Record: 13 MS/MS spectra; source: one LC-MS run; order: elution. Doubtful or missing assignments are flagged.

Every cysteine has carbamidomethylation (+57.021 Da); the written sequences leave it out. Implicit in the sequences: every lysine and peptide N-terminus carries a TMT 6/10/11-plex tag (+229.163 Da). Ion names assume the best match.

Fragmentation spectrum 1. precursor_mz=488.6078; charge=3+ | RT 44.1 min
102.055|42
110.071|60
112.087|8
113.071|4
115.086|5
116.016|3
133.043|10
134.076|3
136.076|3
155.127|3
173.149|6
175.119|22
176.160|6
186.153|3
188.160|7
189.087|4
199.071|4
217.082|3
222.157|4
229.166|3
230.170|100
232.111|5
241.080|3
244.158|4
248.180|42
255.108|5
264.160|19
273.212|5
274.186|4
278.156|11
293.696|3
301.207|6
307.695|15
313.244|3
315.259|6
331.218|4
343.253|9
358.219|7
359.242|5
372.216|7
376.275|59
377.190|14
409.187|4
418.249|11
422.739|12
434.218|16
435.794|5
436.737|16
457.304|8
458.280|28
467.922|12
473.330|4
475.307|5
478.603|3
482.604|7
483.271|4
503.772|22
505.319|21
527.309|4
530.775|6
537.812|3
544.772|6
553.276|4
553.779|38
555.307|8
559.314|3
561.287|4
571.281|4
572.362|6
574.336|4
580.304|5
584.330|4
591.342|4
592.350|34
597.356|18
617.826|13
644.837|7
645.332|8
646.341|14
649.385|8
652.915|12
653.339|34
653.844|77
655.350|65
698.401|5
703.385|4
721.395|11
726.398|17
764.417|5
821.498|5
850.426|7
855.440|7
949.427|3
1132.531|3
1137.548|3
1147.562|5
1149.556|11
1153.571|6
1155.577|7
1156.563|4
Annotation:
y1: 376.275
y2: 505.319
y3: 592.350
y4: 721.395
y6++: 503.772
y7++: 561.287
b1: 343.253
b2: 458.280
b3++: 307.695
b4++: 372.216
b5++: 436.737
b7++: 544.772
y2-H2O++: 244.158
y3-H2O: 574.336
y4-H2O: 703.385
b3-NH3: 597.356
b4-NH3: 726.398
b5-NH3: 855.440
a1: 315.259
prec-H2O+++: 482.604
immonium E: 102.055
immonium R-NH3: 112.087
whole tag: 230.170
Best hit: LDREESEK (0.99)
Modified residues: only the fixed ones
Precursor error: -1.2 ppm
Bonds covered: 7 of 7
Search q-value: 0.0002
Residues whose order the peaks leave open: none

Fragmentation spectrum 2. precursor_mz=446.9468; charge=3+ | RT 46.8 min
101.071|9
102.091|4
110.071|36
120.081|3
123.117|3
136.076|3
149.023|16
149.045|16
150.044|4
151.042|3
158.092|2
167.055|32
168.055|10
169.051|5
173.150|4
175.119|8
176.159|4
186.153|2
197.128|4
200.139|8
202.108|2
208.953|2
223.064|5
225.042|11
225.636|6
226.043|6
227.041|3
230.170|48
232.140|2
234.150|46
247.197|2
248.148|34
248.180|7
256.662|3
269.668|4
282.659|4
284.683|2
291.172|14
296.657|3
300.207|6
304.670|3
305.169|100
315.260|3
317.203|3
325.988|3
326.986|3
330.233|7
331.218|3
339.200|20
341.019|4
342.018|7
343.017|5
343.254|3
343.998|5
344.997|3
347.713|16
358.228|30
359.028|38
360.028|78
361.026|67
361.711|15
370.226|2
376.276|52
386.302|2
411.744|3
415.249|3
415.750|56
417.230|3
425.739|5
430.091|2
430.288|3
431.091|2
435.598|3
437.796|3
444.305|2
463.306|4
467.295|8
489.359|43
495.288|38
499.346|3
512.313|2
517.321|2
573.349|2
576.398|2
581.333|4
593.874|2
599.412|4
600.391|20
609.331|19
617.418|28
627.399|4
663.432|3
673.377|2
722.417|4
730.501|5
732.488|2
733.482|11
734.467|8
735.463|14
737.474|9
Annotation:
y1: 376.276
y2: 489.359
y3: 617.418
y4: 730.501
b1: 358.228
b2: 495.288
b2++: 248.148
b3: 609.331
b3++: 305.169
b4: 722.417
b4++: 361.711
b5++: 425.739
y3-H2O: 599.412
y3-NH3: 600.391
b3-NH3++: 296.657
b5-NH3++: 417.230
a1: 330.233
a2: 467.295
a3: 581.333
immonium Q: 101.071
immonium H: 110.071
whole tag: 230.170
Best hit: QHNIQLK (0.99)
Modified residues: only the fixed ones
Precursor error: +0.0 ppm
Bonds covered: 6 of 6
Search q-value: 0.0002
Protein: Sushi domain-containing protein (LOC519737, A0A3Q1LSC6)
Residues whose order the peaks leave open: none

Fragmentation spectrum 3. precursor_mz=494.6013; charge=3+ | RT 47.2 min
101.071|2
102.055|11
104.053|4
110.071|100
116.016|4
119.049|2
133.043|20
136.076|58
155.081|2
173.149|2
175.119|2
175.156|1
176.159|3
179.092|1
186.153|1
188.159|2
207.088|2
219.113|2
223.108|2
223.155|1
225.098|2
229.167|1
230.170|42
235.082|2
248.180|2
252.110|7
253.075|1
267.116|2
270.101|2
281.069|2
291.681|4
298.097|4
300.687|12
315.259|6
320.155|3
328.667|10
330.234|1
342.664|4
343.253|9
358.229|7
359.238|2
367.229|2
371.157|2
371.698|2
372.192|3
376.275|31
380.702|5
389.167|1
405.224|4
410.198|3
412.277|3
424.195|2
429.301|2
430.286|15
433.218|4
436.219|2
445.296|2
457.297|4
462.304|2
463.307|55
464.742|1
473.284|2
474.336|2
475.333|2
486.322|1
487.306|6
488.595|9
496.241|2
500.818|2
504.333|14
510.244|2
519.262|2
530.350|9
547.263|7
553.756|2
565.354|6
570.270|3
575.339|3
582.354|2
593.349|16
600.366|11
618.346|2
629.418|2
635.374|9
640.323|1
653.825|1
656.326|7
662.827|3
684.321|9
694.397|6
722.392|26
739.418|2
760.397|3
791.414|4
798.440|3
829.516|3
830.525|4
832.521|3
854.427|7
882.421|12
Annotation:
y1: 376.275
y2: 463.307
y3: 600.366
y3++: 300.687
y4: 760.397
y4++: 380.702
y7++: 570.270
b1: 343.253
b2: 430.286
b3: 593.349
b4: 722.392
b5: 882.421
b6++: 510.244
b7++: 553.756
y2-H2O: 445.296
y3-H2O: 582.354
y3-H2O++: 291.681
y4-H2O++: 371.698
y4-NH3++: 372.192
y5-H2O++: 436.219
b2-H2O: 412.277
b3-H2O: 575.339
a1: 315.259
a3: 565.354
a4: 694.397
a5: 854.427
prec-H2O+++: 488.595
internal HS-H2O: 207.088
internal HS: 225.098
internal CH-CO: 270.101
internal CH: 298.097
immonium E: 102.055
immonium H: 110.071
immonium C(cam): 133.043
immonium Y: 136.076
whole tag: 230.170
Best hit: ISYECHSK (0.99)
Modified residues: only the fixed ones
Precursor error: +4.8 ppm
Bonds covered: 7 of 7
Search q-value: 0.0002
Protein: C4b-binding protein alpha chain (C4BPA, Q28065)
Residues whose order the peaks leave open: none

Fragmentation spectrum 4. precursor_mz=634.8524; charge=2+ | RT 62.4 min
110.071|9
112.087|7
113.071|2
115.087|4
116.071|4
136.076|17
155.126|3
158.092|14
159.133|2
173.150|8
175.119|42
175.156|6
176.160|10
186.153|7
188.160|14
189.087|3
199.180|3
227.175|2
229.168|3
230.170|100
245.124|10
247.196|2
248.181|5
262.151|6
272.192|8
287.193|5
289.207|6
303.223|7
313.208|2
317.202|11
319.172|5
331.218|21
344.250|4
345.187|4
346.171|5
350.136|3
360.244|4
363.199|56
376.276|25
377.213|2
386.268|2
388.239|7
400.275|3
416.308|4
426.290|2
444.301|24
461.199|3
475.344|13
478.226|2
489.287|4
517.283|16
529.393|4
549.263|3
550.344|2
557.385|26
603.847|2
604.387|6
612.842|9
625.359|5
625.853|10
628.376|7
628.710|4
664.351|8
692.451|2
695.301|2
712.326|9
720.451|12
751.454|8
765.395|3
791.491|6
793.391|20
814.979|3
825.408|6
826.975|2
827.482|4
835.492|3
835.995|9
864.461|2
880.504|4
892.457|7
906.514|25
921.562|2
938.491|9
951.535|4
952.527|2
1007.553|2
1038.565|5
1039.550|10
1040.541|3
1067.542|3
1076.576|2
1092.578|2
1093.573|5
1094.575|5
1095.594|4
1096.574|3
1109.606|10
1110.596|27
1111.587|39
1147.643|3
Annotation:
y1: 175.119
y2: 262.151
y3: 363.199
y4: 478.226
y5: 549.263
y6: 712.326
y7: 825.408
y8: 938.491
b1: 331.218
b2: 444.301
b3: 557.385
b4: 720.451
b5: 791.491
b6: 906.514
b7: 1007.553
y1-NH3: 158.092
y2-NH3: 245.124
y3-H2O: 345.187
y3-NH3: 346.171
y4-NH3: 461.199
y6-NH3: 695.301
b2-H2O: 426.290
b8-H2O: 1076.576
a1: 303.223
a2: 416.308
a3: 529.393
a4: 692.451
prec-H2O++: 625.853
internal YAD: 350.136
immonium R-NH3: 112.087
immonium Y: 136.076
whole tag: 230.170
Best hit: TLIYADTSR (0.90)
Modified residues: only the fixed ones
Precursor error: -5.7 ppm
Bonds covered: 8 of 8
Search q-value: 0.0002
Protein: Ig lamda chain variable region (A0A6B9SBN3)
Residues whose order the peaks leave open: none

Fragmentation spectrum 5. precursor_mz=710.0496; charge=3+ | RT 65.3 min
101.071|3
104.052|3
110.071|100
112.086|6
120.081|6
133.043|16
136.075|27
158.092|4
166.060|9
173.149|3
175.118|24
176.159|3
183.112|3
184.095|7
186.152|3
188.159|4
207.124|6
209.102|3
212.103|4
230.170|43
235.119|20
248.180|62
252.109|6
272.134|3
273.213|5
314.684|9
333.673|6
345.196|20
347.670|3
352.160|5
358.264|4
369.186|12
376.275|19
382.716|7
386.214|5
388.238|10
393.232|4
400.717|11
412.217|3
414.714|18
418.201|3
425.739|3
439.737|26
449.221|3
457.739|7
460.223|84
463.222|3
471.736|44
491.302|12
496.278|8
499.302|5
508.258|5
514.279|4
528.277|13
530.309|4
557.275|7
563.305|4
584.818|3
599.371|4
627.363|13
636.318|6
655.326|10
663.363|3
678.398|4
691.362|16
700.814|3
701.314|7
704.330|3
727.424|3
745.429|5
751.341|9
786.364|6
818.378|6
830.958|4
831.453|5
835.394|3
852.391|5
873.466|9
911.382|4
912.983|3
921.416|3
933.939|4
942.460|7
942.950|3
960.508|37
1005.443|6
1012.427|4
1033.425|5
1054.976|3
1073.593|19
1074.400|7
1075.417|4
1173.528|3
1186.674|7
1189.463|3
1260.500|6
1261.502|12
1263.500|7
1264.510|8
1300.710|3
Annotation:
y1: 175.118
y3: 418.201
y9: 960.508
y10: 1073.593
y11: 1186.674
y12: 1300.710
b3: 563.305
b4: 691.362
b5++: 414.714
b6: 942.460
b6++: 471.736
b7++: 528.277
b8++: 584.818
y1-NH3: 158.092
b4-CH4SO: 627.363
b6-NH3++: 463.222
a4: 663.363
immonium Q: 101.071
immonium M: 104.052
immonium H: 110.071
immonium R-NH3: 112.086
whole tag: 230.170
Best hit: M(+15.99)VSQHNLISGATLINER (0.99)
Modified residues: oxidation on M1
Precursor error: -1.9 ppm
Bonds covered: 8 of 16
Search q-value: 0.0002
Protein: Haptoglobin (HP, Q2TBU0)
Residues whose order the peaks leave open: M1-S3, S9-I14, N15-E16
Probable co-eluting peptide: DYFMSCPNR [z=2] - y3 386.214, b2 508.258, b3 655.326, b4 786.364, y7 911.382, b6 1033.425

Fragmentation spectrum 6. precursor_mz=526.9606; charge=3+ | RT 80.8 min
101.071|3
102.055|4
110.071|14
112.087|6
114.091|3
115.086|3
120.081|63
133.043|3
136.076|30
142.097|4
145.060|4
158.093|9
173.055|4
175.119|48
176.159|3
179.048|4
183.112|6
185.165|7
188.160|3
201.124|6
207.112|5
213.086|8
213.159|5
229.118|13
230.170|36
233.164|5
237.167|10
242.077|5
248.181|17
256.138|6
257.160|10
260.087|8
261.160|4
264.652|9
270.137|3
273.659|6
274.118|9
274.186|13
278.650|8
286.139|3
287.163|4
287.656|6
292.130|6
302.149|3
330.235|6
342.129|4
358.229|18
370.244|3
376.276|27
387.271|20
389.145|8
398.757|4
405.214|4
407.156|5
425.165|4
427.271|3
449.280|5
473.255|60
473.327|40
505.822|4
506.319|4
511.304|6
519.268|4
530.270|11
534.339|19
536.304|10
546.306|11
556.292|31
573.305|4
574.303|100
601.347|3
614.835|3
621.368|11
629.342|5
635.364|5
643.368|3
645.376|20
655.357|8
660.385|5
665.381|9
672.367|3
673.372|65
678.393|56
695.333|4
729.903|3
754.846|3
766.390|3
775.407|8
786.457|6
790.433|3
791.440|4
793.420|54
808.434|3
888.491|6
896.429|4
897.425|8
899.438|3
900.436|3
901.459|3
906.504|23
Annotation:
y1: 175.119
y2: 274.186
y3: 387.271
y4: 534.339
y5: 621.368
y6: 678.393
y7: 793.420
y8: 906.504
b1: 358.229
b2: 473.255
b3: 574.303
b4: 673.372
b5: 786.457
y1-NH3: 158.093
y2-NH3: 257.160
y3-NH3: 370.244
y6-H2O: 660.385
y7-H2O: 775.407
y8-H2O: 888.491
b3-H2O: 556.292
b4-H2O: 655.357
a1: 330.235
a3: 546.306
a4: 645.376
internal GS: 145.060
internal DG: 173.055
internal TV-H2O: 183.112
internal VI-CO: 185.165
internal TV: 201.124
internal VI: 213.159
internal ID: 229.118
internal FI-CO: 233.164
internal DGS-H2O: 242.077
internal DGS: 260.087
internal FI: 261.160
internal GSF-H2O: 274.118
internal IDG: 286.139
internal GSF: 292.130
internal GSFI: 405.214
internal DGSF: 407.156
immonium Q: 101.071
immonium R-NH3: 112.087
immonium F: 120.081
whole tag: 230.170
Best hit: QDTVIDGSFIVR (0.50); alternatively QDTVLDGSFIVR (0.50)
The I/L forms fit the peaks equally well.

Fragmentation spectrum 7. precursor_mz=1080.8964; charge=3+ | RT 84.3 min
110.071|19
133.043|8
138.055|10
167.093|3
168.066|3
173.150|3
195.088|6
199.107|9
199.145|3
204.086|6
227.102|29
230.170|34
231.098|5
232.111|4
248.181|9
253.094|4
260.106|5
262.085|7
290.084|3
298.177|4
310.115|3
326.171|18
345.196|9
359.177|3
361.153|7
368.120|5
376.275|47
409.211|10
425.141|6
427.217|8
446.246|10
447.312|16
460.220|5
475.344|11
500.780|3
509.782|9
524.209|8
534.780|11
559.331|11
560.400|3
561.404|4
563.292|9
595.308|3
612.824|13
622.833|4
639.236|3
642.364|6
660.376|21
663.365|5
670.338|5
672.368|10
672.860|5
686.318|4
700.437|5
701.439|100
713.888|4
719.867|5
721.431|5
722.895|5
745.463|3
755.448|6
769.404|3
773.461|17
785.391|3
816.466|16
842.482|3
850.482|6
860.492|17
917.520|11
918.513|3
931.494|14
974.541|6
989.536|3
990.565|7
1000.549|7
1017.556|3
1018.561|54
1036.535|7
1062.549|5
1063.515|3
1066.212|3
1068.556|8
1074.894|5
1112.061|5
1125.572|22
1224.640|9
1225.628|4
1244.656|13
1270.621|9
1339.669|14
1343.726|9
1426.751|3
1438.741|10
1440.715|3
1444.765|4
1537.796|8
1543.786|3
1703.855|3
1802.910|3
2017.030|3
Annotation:
y1: 376.275
y2: 475.344
y4: 701.439
y5: 816.466
y6: 931.494
y7: 1068.556
y7++: 534.780
y8: 1125.572
y8++: 563.292
y9: 1224.640
y9++: 612.824
y10: 1339.669
y10++: 670.338
y11: 1438.741
y11++: 719.867
y12: 1537.796
y12++: 769.404
y18++: 1112.061
b1: 345.196
b2: 446.246
b3: 559.331
b4: 660.376
b5: 773.461
b6: 860.492
b7: 917.520
b8: 1018.561
b10: 1244.656
b11: 1343.726
b12: 1444.765
b17: 2017.030
b22++: 1270.621
b4-H2O: 642.364
b5-H2O: 755.448
b6-H2O: 842.482
b8-H2O: 1000.549
b12-H2O: 1426.751
a5: 745.463
a8: 990.565
prec-H2O+++: 1074.894
internal GH-CO: 167.093
internal GH: 195.088
internal TP: 199.107
internal VV: 199.145
internal PE: 227.102
internal CV-CO: 232.111
internal HD: 253.094
internal CV: 260.106
internal TC: 262.085
internal GHD: 310.115
internal PEV: 326.171
internal CVV: 359.177
internal VTC: 361.153
internal HDD: 368.120
internal GHDD: 425.141
internal TPEV: 427.217
internal VTCV: 460.220
internal PEVTCV: 686.318
immonium H: 110.071
immonium C(cam): 133.043
whole tag: 230.170
Best hit: DTLTISGTPEVTCVVVDVGHDDPEVK (0.99)
Modified residues: only the fixed ones
Precursor error: +1.1 ppm
Bonds covered: 22 of 25
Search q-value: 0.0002
Protein: Ig-like domain-containing protein (A0A3Q1M3L6)
Residues whose order the peaks leave open: P9-E10, C13-V14, P23-E24

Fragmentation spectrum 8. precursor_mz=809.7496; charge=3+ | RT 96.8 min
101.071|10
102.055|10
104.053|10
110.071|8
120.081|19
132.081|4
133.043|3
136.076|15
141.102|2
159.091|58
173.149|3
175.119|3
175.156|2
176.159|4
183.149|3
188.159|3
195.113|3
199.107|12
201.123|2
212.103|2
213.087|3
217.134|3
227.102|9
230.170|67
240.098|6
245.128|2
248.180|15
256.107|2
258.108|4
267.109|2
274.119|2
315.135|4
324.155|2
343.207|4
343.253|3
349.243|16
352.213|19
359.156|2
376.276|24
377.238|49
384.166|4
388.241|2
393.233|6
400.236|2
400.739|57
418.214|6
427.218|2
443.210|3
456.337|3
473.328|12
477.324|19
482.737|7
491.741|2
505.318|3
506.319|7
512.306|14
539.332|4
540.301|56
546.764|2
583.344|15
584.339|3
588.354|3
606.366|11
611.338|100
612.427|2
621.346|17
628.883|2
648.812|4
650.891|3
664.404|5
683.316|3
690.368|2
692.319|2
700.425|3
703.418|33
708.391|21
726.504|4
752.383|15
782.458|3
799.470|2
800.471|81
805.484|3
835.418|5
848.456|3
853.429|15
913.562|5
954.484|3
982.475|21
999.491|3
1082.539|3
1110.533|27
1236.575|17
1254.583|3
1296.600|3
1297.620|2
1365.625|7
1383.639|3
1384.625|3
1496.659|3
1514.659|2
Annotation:
y1: 376.276
y2: 477.324
y3: 606.366
y4: 703.418
y4++: 352.213
y5: 800.471
y5++: 400.739
y6: 913.562
b1: 393.233
b2: 506.319
b3: 621.346
b4: 752.383
b5: 853.429
b6: 982.475
b7: 1110.533
b8: 1296.600
b9: 1383.639
y3-H2O: 588.354
y4-H2O++: 343.207
y5-H2O: 782.458
b5-H2O: 835.418
b9-H2O: 1365.625
b10-H2O: 1496.659
a6: 954.484
a7: 1082.539
internal PP: 195.113
internal PE-CO: 199.107
internal PE: 227.102
internal EQ-H2O: 240.098
internal WS-H2O: 256.107
internal EQ: 258.108
internal WS: 274.119
internal PPE: 324.155
internal TEQ: 359.156
immonium Q: 101.071
immonium E: 102.055
immonium M: 104.053
immonium Y: 136.076
immonium W: 159.091
whole tag: 230.170
Best hit: YLDMTEQWSMLPPETK (0.99)
Modified residues: only the fixed ones
Precursor error: +0.1 ppm
Bonds covered: 15 of 15
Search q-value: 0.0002
Protein: Complement component 4A (C4A, A0AAA9S3H4)
Residues whose order the peaks leave open: none

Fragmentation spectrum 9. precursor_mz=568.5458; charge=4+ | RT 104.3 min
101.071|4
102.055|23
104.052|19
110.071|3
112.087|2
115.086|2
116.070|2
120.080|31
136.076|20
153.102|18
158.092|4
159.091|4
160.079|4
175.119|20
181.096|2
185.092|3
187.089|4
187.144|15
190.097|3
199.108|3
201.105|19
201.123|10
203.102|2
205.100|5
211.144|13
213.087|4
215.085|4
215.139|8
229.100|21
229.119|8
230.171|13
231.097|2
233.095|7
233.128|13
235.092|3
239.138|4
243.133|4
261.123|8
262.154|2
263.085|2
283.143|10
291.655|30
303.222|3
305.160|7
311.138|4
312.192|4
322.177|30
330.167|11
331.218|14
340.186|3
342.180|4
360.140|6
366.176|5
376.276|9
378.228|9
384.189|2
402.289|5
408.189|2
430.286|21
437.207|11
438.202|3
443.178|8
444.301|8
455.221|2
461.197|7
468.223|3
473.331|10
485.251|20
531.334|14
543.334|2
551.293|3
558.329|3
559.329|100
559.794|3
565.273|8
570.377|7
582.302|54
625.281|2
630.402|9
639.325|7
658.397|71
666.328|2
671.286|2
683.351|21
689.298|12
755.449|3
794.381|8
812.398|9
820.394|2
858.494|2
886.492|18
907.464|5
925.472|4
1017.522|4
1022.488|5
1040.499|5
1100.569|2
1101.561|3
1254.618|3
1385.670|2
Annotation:
y1: 175.119
y3: 485.251
y3++: 243.133
y4: 582.302
y4++: 291.655
y5: 683.351
y5++: 342.180
y6: 812.398
y7: 925.472
y8: 1040.499
y11: 1385.670
b1: 331.218
b2: 430.286
b3: 559.329
b4: 658.397
b5: 755.449
b6: 886.492
b7: 1017.522
y1-NH3: 158.092
y2-NH3: 305.160
y3-NH3: 468.223
y4-NH3: 565.273
y4-NH3++: 283.143
y5-NH3: 666.328
y6-H2O: 794.381
y7-H2O: 907.464
y8-H2O: 1022.488
b8-H2O: 1100.569
a1: 303.222
a2: 402.289
a3: 531.334
a4: 630.402
a6: 858.494
internal TP-H2O: 181.096
internal TL-CO: 187.144
internal TP: 199.108
internal PM-CO: 201.105
internal VE-CO: 201.123
internal ET-CO: 203.102
internal MT-CO: 205.100
internal ET-H2O: 213.087
internal MT-H2O: 215.085
internal TL: 215.139
internal PM: 229.100
internal VE: 229.119
internal ET: 231.097
internal MT: 233.095
internal PY-CO: 233.128
internal PY: 261.123
internal YF: 311.138
internal TLD: 330.167
internal PMM: 360.140
internal PYF: 408.189
internal PMMTLD: 689.298
immonium E: 102.055
immonium M: 104.052
immonium R-NH3: 112.087
immonium F: 120.080
immonium Y: 136.076
whole tag: 230.171
Best hit: TVEVPMMTLDLETPYFR (0.99)
Modified residues: only the fixed ones
Precursor error: +0.5 ppm
Bonds covered: 14 of 16
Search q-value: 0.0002
Residues whose order the peaks leave open: T8-L9, Y15-F16

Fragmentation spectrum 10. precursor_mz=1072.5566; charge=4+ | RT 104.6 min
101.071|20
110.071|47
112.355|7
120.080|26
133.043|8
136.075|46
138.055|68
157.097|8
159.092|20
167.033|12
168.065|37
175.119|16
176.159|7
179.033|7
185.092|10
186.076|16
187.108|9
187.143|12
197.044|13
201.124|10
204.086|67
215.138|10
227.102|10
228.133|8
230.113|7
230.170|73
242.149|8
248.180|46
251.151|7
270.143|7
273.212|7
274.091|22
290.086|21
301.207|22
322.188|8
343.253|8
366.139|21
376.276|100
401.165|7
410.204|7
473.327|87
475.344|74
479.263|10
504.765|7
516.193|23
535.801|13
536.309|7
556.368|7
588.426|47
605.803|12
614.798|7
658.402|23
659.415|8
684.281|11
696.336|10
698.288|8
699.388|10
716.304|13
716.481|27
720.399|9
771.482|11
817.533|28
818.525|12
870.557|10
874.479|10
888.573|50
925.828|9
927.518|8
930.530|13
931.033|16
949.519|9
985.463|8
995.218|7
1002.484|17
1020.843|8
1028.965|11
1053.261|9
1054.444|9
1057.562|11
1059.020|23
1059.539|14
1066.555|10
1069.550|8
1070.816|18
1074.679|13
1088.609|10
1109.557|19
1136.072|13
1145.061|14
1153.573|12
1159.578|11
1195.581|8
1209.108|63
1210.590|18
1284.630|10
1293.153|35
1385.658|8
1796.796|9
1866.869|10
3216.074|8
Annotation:
y1: 376.276
y2: 475.344
y3: 588.426
y4: 716.481
y5: 817.533
y6: 888.573
y8: 1074.679
b1: 301.207
b5: 699.388
b9: 1159.578
b16++: 1002.484
b17++: 1059.020
b18++: 1109.557
b19++: 1145.061
b20++: 1209.108
b22++: 1293.153
y6-H2O: 870.557
y16-NH3++: 927.518
b19-H2O++: 1136.072
b22-NH3++: 1284.630
a1: 273.212
internal LAH: 322.188
internal PSSE: 401.165
internal PSSED: 516.193
immonium Q: 101.071
immonium H: 110.071
immonium C(cam): 133.043
immonium Y: 136.075
whole tag: 230.170
Best hit: APSVDVEMTSYCLLAHLTAQPAPSSEDLSVATQIVK (0.90)
Modified residues: only the fixed ones
Precursor error: -5.8 ppm
Bonds covered: 16 of 35
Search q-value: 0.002
Protein: Pregnancy zone protein (LOC506828, F1MJK3)
Residues whose order the peaks leave open: P2-D5, V6-T9, S10-H16, P21-A22, P23-L28, S29-V30

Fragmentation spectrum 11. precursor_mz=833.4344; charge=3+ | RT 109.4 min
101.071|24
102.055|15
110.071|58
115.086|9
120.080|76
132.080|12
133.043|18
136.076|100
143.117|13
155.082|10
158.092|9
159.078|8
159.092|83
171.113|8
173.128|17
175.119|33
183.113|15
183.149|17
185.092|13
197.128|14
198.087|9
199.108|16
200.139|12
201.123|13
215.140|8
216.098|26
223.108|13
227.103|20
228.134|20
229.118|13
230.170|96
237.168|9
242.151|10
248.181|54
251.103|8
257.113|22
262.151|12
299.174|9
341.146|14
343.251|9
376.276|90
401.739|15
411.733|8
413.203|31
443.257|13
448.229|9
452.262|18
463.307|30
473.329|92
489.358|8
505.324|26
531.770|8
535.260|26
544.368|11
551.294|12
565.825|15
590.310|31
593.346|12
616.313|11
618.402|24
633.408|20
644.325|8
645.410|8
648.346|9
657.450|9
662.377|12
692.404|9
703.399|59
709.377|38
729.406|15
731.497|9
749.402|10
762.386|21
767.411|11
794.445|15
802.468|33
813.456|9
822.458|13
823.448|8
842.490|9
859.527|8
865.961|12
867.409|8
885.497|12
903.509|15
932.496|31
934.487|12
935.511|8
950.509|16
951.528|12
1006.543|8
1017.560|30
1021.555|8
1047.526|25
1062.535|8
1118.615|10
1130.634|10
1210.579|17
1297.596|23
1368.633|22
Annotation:
y1: 175.119
y2: 262.151
y3: 448.229
y4: 535.260
y5: 648.346
y6: 762.386
y8: 932.496
y9: 1047.526
y10: 1210.579
y11: 1297.596
y12: 1368.633
b1: 343.251
b3: 590.310
b4: 703.399
b5: 802.468
b6: 903.509
b7: 1017.560
b8: 1130.634
y1-NH3: 158.092
b6-H2O: 885.497
immonium C(cam): 133.043
immonium Y: 136.076
immonium W: 159.092
whole tag: 230.170
Best hit: LSCLVTNLASYDGLNISWSR (0.99)
Modified residues: only the fixed ones
Precursor error: -1.0 ppm
Bonds covered: 17 of 19
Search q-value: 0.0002
Residues whose order the peaks leave open: S2-C3, G13-L14

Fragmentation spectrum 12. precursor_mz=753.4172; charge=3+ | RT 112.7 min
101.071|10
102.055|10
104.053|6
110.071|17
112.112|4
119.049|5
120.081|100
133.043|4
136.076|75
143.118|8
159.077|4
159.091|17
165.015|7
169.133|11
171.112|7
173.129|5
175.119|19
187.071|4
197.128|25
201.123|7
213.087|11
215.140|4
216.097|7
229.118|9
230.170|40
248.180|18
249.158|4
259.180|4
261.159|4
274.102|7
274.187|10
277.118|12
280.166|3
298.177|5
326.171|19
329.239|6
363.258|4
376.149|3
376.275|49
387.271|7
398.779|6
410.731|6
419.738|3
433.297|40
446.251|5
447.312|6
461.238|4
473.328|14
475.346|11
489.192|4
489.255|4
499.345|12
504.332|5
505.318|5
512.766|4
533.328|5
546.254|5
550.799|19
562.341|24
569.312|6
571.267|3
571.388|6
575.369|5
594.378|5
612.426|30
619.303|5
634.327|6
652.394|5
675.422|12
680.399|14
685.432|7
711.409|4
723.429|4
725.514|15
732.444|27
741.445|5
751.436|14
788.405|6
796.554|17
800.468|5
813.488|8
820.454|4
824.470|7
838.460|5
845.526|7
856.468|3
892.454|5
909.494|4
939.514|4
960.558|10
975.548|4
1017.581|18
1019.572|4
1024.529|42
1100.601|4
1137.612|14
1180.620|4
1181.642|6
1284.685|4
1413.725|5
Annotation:
y1: 376.275
y2: 433.297
y3: 562.341
y4: 675.422
y5: 732.444
y6: 845.526
b1: 329.239
b3: 533.328
b4: 680.399
b5: 751.436
b6: 838.460
b7: 909.494
b8: 1024.529
b9: 1137.612
b10: 1284.685
b11: 1413.725
b6-H2O: 820.454
internal SAD: 274.102
immonium E: 102.055
immonium F: 120.081
whole tag: 230.170
Best hit: VFGFASADLFEIGLEGK (0.99)
Modified residues: only the fixed ones
Precursor error: -4.5 ppm
Bonds covered: 15 of 16
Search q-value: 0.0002
Protein: Apolipoprotein B (APOB, E1BNR0)
Residues whose order the peaks leave open: F2-G3

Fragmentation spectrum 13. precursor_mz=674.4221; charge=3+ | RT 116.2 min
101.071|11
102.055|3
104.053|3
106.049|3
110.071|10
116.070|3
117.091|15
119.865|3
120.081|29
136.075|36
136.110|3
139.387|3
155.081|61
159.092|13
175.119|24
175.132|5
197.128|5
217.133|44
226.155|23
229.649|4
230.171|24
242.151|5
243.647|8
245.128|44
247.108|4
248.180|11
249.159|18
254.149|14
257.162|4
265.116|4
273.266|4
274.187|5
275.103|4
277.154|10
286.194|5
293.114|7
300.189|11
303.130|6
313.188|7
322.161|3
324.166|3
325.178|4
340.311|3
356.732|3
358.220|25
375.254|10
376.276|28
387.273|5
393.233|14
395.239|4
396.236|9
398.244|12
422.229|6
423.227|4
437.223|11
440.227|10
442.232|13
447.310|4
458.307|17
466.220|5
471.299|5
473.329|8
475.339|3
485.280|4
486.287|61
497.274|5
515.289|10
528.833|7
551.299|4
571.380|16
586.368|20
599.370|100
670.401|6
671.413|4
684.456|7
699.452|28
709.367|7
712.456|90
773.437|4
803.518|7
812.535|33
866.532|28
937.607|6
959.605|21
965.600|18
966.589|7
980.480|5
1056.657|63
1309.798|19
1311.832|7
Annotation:
y1: 175.119
y2: 274.187
y3: 387.273
y4: 458.307
y5: 586.368
y6: 699.452
y7: 812.535
y8: 959.605
y9: 1056.657
y9++: 528.833
y12: 1309.798
b2: 486.287
b3: 599.370
b4: 712.456
b6: 866.532
b7: 965.600
y2-NH3: 257.162
a3: 571.380
a7: 937.607
internal PG: 155.081
internal VP: 197.128
internal PF-CO: 217.133
internal QL: 242.151
internal PF: 245.128
internal PGV: 254.149
internal LQA: 313.188
internal PFLL: 471.299
immonium Q: 101.071
immonium F: 120.081
whole tag: 230.171
Best hit: QQLIPGVPFLLQALVR (0.99)
Modified residues: only the fixed ones
Precursor error: +2.2 ppm
Bonds covered: 13 of 15
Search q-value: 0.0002
Residues whose order the peaks leave open: Q1-Q2, P5-G6

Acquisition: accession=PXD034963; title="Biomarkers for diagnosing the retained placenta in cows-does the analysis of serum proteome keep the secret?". The sample derives from Bos taurus. The study asked whether the serum proteome of dairy cows reveals biomarkers of retained placenta. Serum collected 12-24 h after calving from 9 cows with retained placenta and 6 with physiologic puerperium was compared by TMT-labelled LC-MS/MS, with each run holding five samples plus a pooled internal standard. Serum proteins (35 µg) reduced with DTT, alkylated with iodoacetamide, acetone-precipitated, trypsin-digested, TMT sixplex labelled with pooled internal standard; nanoLC on C18 50 cm column, 120 min gradient, Q Exactive DDA. The sample: material: serum; time: 12-24 h after calving; mixed groups: retained placenta and physiologic puerperium samples plus pooled internal standard. Proteins were proteolysed with trypsin. Instrument of acquisition: Q Exactive.